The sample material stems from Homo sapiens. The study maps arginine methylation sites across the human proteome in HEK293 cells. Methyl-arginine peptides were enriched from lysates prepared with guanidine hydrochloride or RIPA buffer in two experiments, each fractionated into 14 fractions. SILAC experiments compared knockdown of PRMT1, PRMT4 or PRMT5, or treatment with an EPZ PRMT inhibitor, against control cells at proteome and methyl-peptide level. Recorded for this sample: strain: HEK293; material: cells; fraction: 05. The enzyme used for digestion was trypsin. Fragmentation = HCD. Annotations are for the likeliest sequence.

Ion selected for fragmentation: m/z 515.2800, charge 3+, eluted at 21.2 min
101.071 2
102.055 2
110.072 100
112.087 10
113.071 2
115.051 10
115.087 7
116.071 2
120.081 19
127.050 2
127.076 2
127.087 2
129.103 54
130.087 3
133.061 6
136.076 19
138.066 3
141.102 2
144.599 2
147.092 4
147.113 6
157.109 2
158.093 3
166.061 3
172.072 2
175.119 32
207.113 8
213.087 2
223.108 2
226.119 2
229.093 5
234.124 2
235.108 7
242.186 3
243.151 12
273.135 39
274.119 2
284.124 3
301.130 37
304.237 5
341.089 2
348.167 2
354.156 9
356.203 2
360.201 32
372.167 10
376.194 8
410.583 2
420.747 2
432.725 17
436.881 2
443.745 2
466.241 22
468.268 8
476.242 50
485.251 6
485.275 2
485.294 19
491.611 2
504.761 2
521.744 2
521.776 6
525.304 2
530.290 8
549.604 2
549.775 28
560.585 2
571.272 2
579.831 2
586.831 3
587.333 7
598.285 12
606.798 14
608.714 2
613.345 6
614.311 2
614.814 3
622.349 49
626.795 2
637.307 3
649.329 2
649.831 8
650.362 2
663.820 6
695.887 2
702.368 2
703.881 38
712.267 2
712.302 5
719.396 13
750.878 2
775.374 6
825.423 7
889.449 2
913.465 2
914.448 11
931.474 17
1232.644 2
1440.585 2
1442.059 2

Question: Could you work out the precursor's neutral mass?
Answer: The calculation (m/z − 1.00728) × 3 returns 1542.818 Da.

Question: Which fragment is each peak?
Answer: {"110.072": "immonium H", "112.087": "immonium R-NH3", "136.076": "immonium Y", "157.109": "y1-H2O+", "158.093": "y1-NH3+", "175.119": "y1+", "207.113": "int YA-CO", "213.087": "int PD", "234.124": "b4-H2O++", "235.108": "int YA", "242.186": "int LK", "243.151": "y4++", "273.135": "a2+", "284.124": "int PDA", "301.130": "b2+", "354.156": "b3-H2O+", "360.201": "y6++", "372.167": "b3+", "466.241": "y8++", "468.268": "y4-NH3+", "485.251": "b4+", "485.294": "y4+", "521.776": "y9-NH3++", "530.290": "y9++", "586.831": "y10++", "613.345": "b5+", "622.349": "y11++", "702.368": "y6-NH3+", "703.881": "y12++", "719.396": "y6+", "825.423": "b7+", "913.465": "y8-H2O+", "914.448": "y8-NH3+", "931.474": "y8+"}

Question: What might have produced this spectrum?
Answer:
  HYALKPDAYPGRR (confidence 99%)

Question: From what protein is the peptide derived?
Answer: Homeobox protein Hox-C9 (HOXC9, P31274), residues 115 to 127.

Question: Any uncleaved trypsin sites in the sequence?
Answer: 1, located after R12.

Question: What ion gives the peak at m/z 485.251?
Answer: m/z 485.251 is b4+: the first 4 residues (HYAL), charge 1+.

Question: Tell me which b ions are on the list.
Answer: b2, b3, b4, b5 and b7.